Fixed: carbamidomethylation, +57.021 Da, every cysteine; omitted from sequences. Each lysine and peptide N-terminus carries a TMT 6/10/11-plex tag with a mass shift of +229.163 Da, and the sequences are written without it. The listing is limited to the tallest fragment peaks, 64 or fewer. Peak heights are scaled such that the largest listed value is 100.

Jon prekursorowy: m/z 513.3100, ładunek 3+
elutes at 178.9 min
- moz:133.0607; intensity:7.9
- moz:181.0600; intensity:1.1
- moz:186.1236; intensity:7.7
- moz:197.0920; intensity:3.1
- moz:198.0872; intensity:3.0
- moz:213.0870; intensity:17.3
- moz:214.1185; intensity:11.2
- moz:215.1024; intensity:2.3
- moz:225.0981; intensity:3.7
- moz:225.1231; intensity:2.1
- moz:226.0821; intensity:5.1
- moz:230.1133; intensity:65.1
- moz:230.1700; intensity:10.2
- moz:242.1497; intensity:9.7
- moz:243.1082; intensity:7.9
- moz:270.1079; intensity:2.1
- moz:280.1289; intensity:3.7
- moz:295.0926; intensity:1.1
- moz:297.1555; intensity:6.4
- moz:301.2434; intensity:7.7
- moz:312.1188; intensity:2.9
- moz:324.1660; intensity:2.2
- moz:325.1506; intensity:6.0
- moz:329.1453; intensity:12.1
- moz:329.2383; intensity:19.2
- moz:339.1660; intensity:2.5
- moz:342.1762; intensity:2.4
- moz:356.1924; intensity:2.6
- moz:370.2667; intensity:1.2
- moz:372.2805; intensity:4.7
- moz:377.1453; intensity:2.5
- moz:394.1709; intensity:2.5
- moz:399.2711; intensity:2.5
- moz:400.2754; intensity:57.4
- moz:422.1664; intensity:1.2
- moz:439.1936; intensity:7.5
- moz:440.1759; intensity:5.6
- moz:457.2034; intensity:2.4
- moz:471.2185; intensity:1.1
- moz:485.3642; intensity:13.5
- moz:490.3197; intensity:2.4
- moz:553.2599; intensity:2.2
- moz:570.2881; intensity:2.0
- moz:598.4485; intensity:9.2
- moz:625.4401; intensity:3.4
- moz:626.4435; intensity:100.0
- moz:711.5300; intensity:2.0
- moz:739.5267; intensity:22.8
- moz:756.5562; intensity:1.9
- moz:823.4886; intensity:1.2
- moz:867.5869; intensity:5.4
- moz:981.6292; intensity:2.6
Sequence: VALILQNVDLPN
Probability correct: 0.99
PTMs: only the fixed ones; Molecular formula: C67[13C]4H121N16[15N]O20; Theoretical neutral mass: 1536.9078 Da; Bonds covered: 8 of 11; Precursor neutral mass: 1536.908 Da; Residues the ladder does not order: V8-L10
Fragment assignments: 133.0607 [y1] | 230.1133 [y2] | 329.2383 [b1] | 400.2754 [b2] | 626.4435 [b4] | 739.5267 [b5] | 867.5869 [b6] | 981.6292 [b7] | 213.0870 [y2-NH3] | 301.2434 [a1] | 372.2805 [a2] | 485.3642 [a3] | 598.4485 [a4] | 711.5300 [a5] | 186.1236 [internal NV-CO] | 214.1185 [internal NV] | 215.1024 [internal VD] | 242.1497 [internal LQ] | 243.1082 [internal QN] | 329.1453 [internal NVD] | 342.1762 [internal QNV] | 356.1924 [internal LQN] | 457.2034 [internal QNVD] | 230.1700 [cleaved tag]

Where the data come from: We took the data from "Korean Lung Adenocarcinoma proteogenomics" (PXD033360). The sample was sourced from Homo sapiens. Conditions of this sample: material: lung tissue; clinical group: never-smoker lung adenocarcinoma without EGFR or ALK alteration; extract: tryptic peptides, high-pH reversed-phase fraction, global proteome; fraction: 20. The protease used was trypsin. MS2 spectra: HCD, acquired on Q Exactive.